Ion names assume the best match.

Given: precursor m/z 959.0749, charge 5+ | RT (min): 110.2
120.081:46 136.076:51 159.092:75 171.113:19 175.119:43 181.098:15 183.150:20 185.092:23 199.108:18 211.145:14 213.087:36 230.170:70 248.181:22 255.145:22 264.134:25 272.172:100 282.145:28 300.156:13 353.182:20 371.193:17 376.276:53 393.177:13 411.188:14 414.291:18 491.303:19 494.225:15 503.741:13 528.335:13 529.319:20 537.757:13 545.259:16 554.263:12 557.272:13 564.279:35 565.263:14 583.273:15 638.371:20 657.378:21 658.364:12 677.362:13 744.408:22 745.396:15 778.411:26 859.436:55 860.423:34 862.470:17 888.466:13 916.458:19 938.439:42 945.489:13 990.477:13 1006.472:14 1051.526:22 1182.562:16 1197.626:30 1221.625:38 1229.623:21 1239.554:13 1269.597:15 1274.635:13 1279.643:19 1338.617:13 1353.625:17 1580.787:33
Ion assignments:
m/z 175.119: y1 +R
m/z 272.172: y2 +P
m/z 564.279: y4 +YE
m/z 677.362: y5 +I
m/z 778.411: y6 +T
m/z 938.439: y7 +C[Carbamidomethyl]
m/z 1051.526: y8 +I
m/z 1182.562: y9 +M
m/z 1269.597: y10 +S
m/z 1580.787: y13 +PTL
m/z 1221.625: y18^2
m/z 414.291: b2 +[TMT6plex]-AI
m/z 528.335: b3 +N
m/z 657.378: b4 +E
m/z 744.408: b5 +S
m/z 859.436: b6 +D
m/z 1006.472: b7 +M[Oxidation]
m/z 1353.625: b10 +TM[Oxidation]V
m/z 255.145: y2-17
m/z 583.273: y9-17^2
m/z 171.113: PT-28 internal
m/z 181.098: PT-18 internal
m/z 185.092: PD-28 internal
m/z 199.108: PT internal
m/z 213.087: PD internal
m/z 282.145: PTT-18 internal
m/z 300.156: PTT internal
m/z 371.193: PTTA internal
m/z 411.188: PDPT internal
m/z 557.272: PTTAW internal
m/z 862.470: PFMK[TMT6plex]E internal
m/z 120.081: imm(F)
m/z 136.076: imm(Y)
m/z 159.092: imm(W)
m/z 230.170: tag ion
Candidates, best first:
* [TMT6plex]-AINESDM[Oxidation]TM[Oxidation]VPDPTTAWIDPFMK[TMT6plex]EPTLSMIC[Carbamidomethyl]TIYEPR (confidence 0.90)
* [TMT6plex]-AINESDM[Oxidation]TMVPDPTTAWIDPFM[Oxidation]K[TMT6plex]EPTLSMIC[Carbamidomethyl]TIYEPR (confidence 0.05)
The site of the modification is ambiguous.
Modified residues: a TMT 6/10/11-plex tag on the N-terminus, oxidation on M7, oxidation on M9, a TMT 6/10/11-plex tag on K23 and carbamidomethylation on C31 | Formula: C205[13C]8H334N46[15N]2O66S5 | Precursor error: +6.5 ppm | Intensity explained: 66% | Bond coverage: 18 of 36

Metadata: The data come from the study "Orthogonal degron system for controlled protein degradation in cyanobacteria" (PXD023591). Source species: Synechococcus elongatus PCC 7942 = FACHB-805. Sample details: strain: PCC 7942; method: TMT labelling, nanoLC-MS/MS Q Exactive HF-X, HCD DDA; mixed conditions: uninduced, 2 h induced, 4 h induced degron system (3 replicates each). The proteins were cleaved with trypsin.